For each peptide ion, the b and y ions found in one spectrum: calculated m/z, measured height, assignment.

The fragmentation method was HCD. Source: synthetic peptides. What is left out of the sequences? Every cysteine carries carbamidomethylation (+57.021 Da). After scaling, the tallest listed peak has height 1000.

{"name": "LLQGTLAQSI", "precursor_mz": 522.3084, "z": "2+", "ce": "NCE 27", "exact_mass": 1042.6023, "peaks": [[132.102,919,"y1"],[219.134,1000,"y2"],[227.175,203,"b2"],[513.303,110,"b5"],[626.387,198,"b6"],[697.424,186,"b7"],[825.483,137,"b8"],[912.515,107,"b9"]]}

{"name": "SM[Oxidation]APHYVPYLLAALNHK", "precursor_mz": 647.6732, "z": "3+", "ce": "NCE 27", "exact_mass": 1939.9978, "peaks": [[147.113,37,"y1"],[235.075,106,"b2"],[284.172,80,"y2"],[291.672,20,"y5^2"],[306.112,77,"b3"],[327.190,132,"y6^2"],[352.147,46,"b6^2"],[383.732,327,"y7^2"],[398.215,117,"y3"],[401.681,129,"b7^2"],[440.274,131,"y8^2"],[450.208,264,"b8^2"],[511.299,178,"y4"],[531.739,234,"b9^2"],[570.332,215,"y10^2"],[582.336,563,"y5"],[588.281,522,"b10^2"],[619.866,17,"y11^2"],[644.823,278,"b11^2"],[653.373,1000,"y6"],[680.342,133,"b12^2"],[703.287,69,"b6"],[715.860,43,"b13^2"],[766.457,661,"y7"],[769.928,68,"y13^2"],[802.355,468,"b7"],[818.454,226,"y14^2"],[853.972,134,"y15^2"],[879.541,217,"y8"],[897.953,12,"b16^2"],[1042.604,62,"y9"],[1062.471,674,"b9"],[1139.657,133,"y10"],[1175.555,602,"b10"],[1238.726,14,"y11"],[1288.639,47,"b11"],[1401.789,12,"y12"]]}

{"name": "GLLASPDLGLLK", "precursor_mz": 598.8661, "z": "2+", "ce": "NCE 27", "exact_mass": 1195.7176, "peaks": [[147.113,35,"y1"],[171.113,286,"b2"],[260.197,56,"y2"],[284.197,680,"b3"],[355.234,201,"b4"],[378.237,45,"y7^2"],[421.753,142,"y8^2"],[430.302,37,"y4"],[442.266,140,"b5"],[513.813,99,"y10^2"],[543.386,83,"y5"],[654.346,29,"b7"],[658.413,25,"y6"],[755.466,782,"y7"],[767.430,17,"b8"],[842.498,1000,"y8"],[913.535,983,"y9"],[1026.619,227,"y10"]]}

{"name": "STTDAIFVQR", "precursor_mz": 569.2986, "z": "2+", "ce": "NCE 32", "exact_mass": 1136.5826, "peaks": [[175.119,121,"y1"],[189.087,282,"b2"],[290.135,6,"b3"],[303.178,134,"y2"],[331.703,7,"y5^2"],[402.246,224,"y3"],[405.162,77,"b4"],[475.259,5,"y8^2"],[476.199,75,"b5"],[549.314,1000,"y4"],[589.283,13,"b6"],[662.398,578,"y5"],[733.436,484,"y6"],[736.351,3,"b7"],[848.462,417,"y7"],[949.510,472,"y8"],[1050.558,7,"y9"]]}

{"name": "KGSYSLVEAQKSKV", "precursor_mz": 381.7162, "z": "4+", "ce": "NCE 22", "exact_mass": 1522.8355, "peaks": [[118.086,172,"y1"],[273.156,77,"b3"],[296.843,95,"y8^3"],[330.706,84,"y6^2"],[334.538,151,"y9^3"],[395.227,274,"y7^2"],[436.219,260,"b4"],[444.761,1000,"y8^2"],[501.303,363,"y9^2"],[523.251,277,"b5"],[544.819,95,"y10^2"],[636.335,113,"b6"],[660.404,162,"y6"],[789.446,97,"y7"]]}

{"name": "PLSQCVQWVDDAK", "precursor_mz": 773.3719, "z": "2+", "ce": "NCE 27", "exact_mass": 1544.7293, "peaks": [[147.113,625,"y1"],[211.144,640,"b2"],[218.150,433,"y2"],[298.176,289,"b3"],[333.177,239,"y3"],[448.204,435,"y4"],[547.272,324,"y5"],[685.334,345,"b6"],[733.352,734,"y6"],[813.392,240,"b7"],[861.410,732,"y7"],[960.479,390,"y8"],[999.472,235,"b8"],[1098.540,238,"b9"],[1120.509,584,"y9"],[1248.568,362,"y10"],[1335.600,1000,"y11"],[1448.684,188,"y12"]]}

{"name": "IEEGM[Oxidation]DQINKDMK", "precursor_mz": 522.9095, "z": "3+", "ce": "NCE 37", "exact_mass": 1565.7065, "peaks": [[147.113,650,"y1"],[243.134,320,"b2"],[278.153,1000,"y2"],[393.180,233,"y3"],[438.734,24,"y7^2"],[496.247,52,"y8^2"],[521.275,161,"y4"],[598.276,121,"y10^2"],[635.318,471,"y5"],[662.797,67,"y11^2"],[727.319,30,"y12^2"],[748.402,237,"y6"],[876.461,128,"y7"],[991.488,182,"y8"]]}

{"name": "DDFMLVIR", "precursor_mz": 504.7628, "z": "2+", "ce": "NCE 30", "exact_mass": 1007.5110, "peaks": [[175.119,169,"y1"],[231.061,291,"b2"],[250.681,5,"y4^2"],[288.203,176,"y2"],[378.130,345,"b3"],[387.271,421,"y3"],[389.736,22,"y6^2"],[500.355,1000,"y4"],[509.170,44,"b4"],[622.254,29,"b5"],[631.396,889,"y5"],[778.464,406,"y6"],[893.491,6,"y7"]]}

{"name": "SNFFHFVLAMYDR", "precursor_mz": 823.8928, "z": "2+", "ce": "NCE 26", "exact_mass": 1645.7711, "peaks": [[175.119,441,"y1"],[202.082,407,"b2"],[349.151,633,"b3"],[576.287,1000,"y9^2"],[584.250,317,"y4"],[633.278,488,"b5"],[649.821,471,"y10^2"],[655.287,477,"y5"],[723.355,259,"y11^2"],[768.371,568,"y6"],[780.346,440,"b6"],[867.439,682,"y7"],[879.415,370,"b7"],[992.499,279,"b8"],[1014.508,947,"y8"],[1063.536,300,"b9"],[1151.567,775,"y9"]]}

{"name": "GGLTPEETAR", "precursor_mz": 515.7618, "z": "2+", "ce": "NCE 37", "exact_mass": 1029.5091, "peaks": [[115.050,11,"b2"],[175.119,98,"y1"],[228.134,159,"b3"],[246.156,16,"y2"],[329.182,138,"b4"],[347.204,78,"y3"],[351.674,257,"y6^2"],[402.198,29,"y7^2"],[476.246,157,"y4"],[605.289,197,"y5"],[684.320,27,"b7"],[702.342,1000,"y6"],[785.368,16,"b8"],[803.389,124,"y7"]]}

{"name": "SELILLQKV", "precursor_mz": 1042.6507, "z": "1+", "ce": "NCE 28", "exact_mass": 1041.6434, "peaks": [[246.181,179,"y2"],[330.166,439,"b3"],[374.240,233,"y3"],[443.250,973,"b4"],[487.324,354,"y4"],[556.334,1000,"b5"],[600.408,353,"y5"],[669.418,495,"b6"],[797.477,154,"b7"]]}

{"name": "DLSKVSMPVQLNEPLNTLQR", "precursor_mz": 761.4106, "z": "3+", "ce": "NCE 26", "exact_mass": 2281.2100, "peaks": [[175.119,68,"y1"],[229.118,60,"b2"],[303.178,66,"y2"],[316.150,13,"b3"],[381.197,9,"b7^2"],[416.262,53,"y3"],[421.248,293,"y7^2"],[429.723,123,"b8^2"],[444.245,13,"b4"],[479.257,48,"b9^2"],[485.769,13,"y8^2"],[517.309,78,"y4"],[542.791,14,"y9^2"],[543.287,168,"b10^2"],[599.333,47,"y10^2"],[599.829,91,"b11^2"],[630.346,73,"b6"],[631.352,153,"y5"],[663.362,15,"y11^2"],[721.371,137,"b13^2"],[761.386,916,"b7"],[841.489,1000,"y7"],[858.439,32,"b8"],[957.507,219,"b9"],[970.532,228,"y8"],[1084.575,332,"y9"],[1085.566,389,"b10"],[1197.659,139,"y10"],[1198.650,122,"b11"],[1325.717,32,"y11"],[1441.736,54,"b13"]]}

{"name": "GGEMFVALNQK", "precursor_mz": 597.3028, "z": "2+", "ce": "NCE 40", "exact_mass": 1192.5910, "peaks": [[115.050,480,"b2"],[147.113,198,"y1"],[244.093,1000,"b3"],[275.171,230,"y2"],[287.171,15,"y5^2"],[375.133,88,"b4"],[389.214,573,"y3"],[502.298,308,"y4"],[522.202,29,"b5"],[573.336,551,"y5"],[672.404,293,"y6"],[819.472,198,"y7"],[950.513,40,"y8"]]}